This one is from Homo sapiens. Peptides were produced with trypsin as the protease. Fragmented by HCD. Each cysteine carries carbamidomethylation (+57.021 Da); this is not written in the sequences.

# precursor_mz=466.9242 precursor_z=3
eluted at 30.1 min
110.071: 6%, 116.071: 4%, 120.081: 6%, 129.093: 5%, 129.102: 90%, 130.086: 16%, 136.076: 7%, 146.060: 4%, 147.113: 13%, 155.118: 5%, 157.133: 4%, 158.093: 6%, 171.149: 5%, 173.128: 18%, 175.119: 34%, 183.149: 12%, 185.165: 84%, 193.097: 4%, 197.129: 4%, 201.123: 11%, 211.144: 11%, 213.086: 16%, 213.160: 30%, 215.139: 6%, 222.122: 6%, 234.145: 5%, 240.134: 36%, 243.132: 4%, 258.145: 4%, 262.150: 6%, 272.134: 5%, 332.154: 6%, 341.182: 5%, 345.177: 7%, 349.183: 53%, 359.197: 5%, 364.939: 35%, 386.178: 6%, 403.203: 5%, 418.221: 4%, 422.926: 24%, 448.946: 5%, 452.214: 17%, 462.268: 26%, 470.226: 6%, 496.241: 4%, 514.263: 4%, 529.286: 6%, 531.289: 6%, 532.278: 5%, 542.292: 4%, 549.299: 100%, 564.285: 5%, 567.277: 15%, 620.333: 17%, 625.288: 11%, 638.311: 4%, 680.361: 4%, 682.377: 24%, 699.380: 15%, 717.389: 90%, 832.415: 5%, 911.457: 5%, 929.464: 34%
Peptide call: VLEKPDPASLSSR
Probability correct: 0.99
Molecular formula: C60H103N17O21 | Monoisotopic mass: 1397.7514 Da | Share of listed intensity explained: 64% | Protein match: Brain-enriched guanylate kinase-associated protein (BEGAIN, Q9BUH8) | Organism: Homo sapiens
Identified fragments:
110.071: 6% [?], 116.071: 4% [?], 120.081: 6% [?], 129.093: 5% [?], 129.102: 90% [?], 130.086: 16% [?], 136.076: 7% [?], 146.060: 4% [?], 147.113: 13% [?], 155.118: 5% [?], 157.133: 4% [?], 158.093: 6% [y1-NH3], 171.149: 5% [?], 173.128: 18% [internal-SL-CO], 175.119: 34% [y1], 183.149: 12% [?], 185.165: 84% [a2], 193.097: 4% [?], 197.129: 4% [?], 201.123: 11% [internal-SL], 211.144: 11% [?], 213.086: 16% [internal-PD], 213.160: 30% [b2], 215.139: 6% [internal-LE-CO], 222.122: 6% [?], 234.145: 5% [?], 240.134: 36% [internal-EK-H2O], 243.132: 4% [internal-LE], 258.145: 4% [internal-EK], 262.150: 6% [y2], 272.134: 5% [?], 332.154: 6% [y3-NH3], 341.182: 5% [internal-KPD], 345.177: 7% [?], 349.183: 53% [y3], 359.197: 5% [y7++], 364.939: 35% [?], 386.178: 6% [?], 403.203: 5% [?], 418.221: 4% [?], 422.926: 24% [?], 448.946: 5% [?], 452.214: 17% [?], 462.268: 26% [y4], 470.226: 6% [internal-EKPD], 496.241: 4% [?], 514.263: 4% [?], 529.286: 6% [y10++], 531.289: 6% [y5-H2O], 532.278: 5% [?], 542.292: 4% [?], 549.299: 100% [y5], 564.285: 5% [?], 567.277: 15% [?], 620.333: 17% [y6], 625.288: 11% [?], 638.311: 4% [?], 680.361: 4% [?], 682.377: 24% [b6], 699.380: 15% [y7-H2O], 717.389: 90% [y7], 832.415: 5% [y8], 911.457: 5% [y9-H2O], 929.464: 34% [y9]